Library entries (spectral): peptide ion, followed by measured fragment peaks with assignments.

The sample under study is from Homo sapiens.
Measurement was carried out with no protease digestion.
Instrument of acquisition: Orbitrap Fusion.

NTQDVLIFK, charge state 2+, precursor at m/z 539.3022
102.055 69
129.066 161
129.102 360 y1-H2O
130.086 191 y1-NH3
132.102 79
143.082 232
147.113 399 y1
155.118 68
171.077 300
173.129 91
173.440 109
188.103 346 a2
195.077 82
198.088 93 b2-H2O
215.103 171 internal DV
227.176 65 internal LI
231.098 84
237.155 79
239.154 273
241.082 109
243.134 75
244.093 101 internal QD
245.078 105
276.170 125 y2-H2O
294.182 999 y2
328.187 387 internal DVL
343.161 341 internal QDV
345.140 63 internal TQD
355.124 72
399.199 62
407.266 432 y3
411.224 88
431.188 204
438.234 100
439.219 171
441.174 67 b4-H2O
441.271 106 internal DVLI
442.158 89 b4-NH3
443.240 92
444.210 62 internal TQDV
454.194 125
456.246 240 internal QDVL
459.220 70
507.786 92
520.350 388 y4
541.227 68 b5-NH3
552.305 66
575.330 313
619.419 329 y5
653.254 92
653.327 102 b6-H2O
654.310 78 b6-NH3
663.347 220
674.398 160
734.446 703 y6
760.399 188
761.425 109
818.453 282
844.495 75 y7-H2O
845.478 407 y7-NH3
862.505 363 y7
876.501 86
895.385 108
973.538 280
Reliability: 99%